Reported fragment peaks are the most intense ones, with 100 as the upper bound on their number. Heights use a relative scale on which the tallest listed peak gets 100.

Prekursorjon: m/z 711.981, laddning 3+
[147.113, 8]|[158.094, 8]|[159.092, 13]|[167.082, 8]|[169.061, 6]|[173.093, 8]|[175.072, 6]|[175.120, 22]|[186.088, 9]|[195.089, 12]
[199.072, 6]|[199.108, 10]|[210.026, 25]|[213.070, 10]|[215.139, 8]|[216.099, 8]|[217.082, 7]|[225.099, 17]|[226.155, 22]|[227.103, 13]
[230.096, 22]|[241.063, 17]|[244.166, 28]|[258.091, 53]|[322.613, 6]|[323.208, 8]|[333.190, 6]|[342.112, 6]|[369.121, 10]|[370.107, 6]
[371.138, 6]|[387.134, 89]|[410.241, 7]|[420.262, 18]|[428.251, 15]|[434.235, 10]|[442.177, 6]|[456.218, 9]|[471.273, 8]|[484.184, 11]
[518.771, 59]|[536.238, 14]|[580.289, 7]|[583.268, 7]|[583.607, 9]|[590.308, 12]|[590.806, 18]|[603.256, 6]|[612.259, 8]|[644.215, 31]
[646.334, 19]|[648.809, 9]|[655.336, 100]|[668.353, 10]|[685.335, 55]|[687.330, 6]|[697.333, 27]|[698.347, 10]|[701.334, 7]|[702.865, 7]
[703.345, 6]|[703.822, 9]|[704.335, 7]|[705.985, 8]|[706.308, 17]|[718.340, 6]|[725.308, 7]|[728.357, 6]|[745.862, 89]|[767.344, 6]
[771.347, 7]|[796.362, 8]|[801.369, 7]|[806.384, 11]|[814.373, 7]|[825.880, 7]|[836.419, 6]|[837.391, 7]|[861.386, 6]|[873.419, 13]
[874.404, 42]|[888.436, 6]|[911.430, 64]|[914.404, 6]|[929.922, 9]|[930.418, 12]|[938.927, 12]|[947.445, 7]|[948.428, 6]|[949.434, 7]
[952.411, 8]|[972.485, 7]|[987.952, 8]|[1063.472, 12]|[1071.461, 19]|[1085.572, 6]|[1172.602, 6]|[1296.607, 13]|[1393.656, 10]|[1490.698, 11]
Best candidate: C(+57.02)PEPC(+57.02)PPPKC(+57.02)PEPC(+57.02)PSPK
ID confidence: almost certain, 99%
Calculated monoisotopic mass: 2132.9152 Da | Bond coverage: 13 of 17 | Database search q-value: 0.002 | From protein: Small proline-rich protein 2D (SPRR2D, P22532) | Residues: 23-40 | Taxon: Homo sapiens
Assigned peaks: 147.113 y1; 244.166 y2; 428.251 y4; 685.335 y6; 814.373 y7; 911.430 y8; 456.218 y8^2; 1071.461 y9; 536.238 y9^2; 1296.607 y11; 648.809 y11^2; 1393.656 y12; 697.333 y12^2; 745.862 y13^2; 825.880 y14^2; 874.404 y15^2; 583.268 y15^3; 938.927 y16^2; 258.091 b2; 387.134 b3; 484.184 b4; 644.215 b5; 1063.472 b9; 612.259 b10^2; 725.308 b12^2; 226.155 y2-18; 410.241 y4-18; 796.362 y7-18; 929.922 y16-18^2; 930.418 y16-17^2; 369.121 b3-18; 603.256 b10-18^2; 230.096 a2; 706.308 precursor-17^3; 199.108 internal PE-28; 227.103 internal PE; 323.208 internal PPK; 420.262 internal PPPK; 442.177 internal PC(+57.02)PS; 580.289 internal PPPKC(+57.02); 583.607 y15^3 iso1

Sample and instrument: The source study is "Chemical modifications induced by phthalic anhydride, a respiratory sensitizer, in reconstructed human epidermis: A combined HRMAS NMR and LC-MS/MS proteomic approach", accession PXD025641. The sample was obtained from Homo sapiens. Sample details: material: reconstructed human epidermis. Enzyme: trypsin. What were the spectra measured on? Q Exactive HF.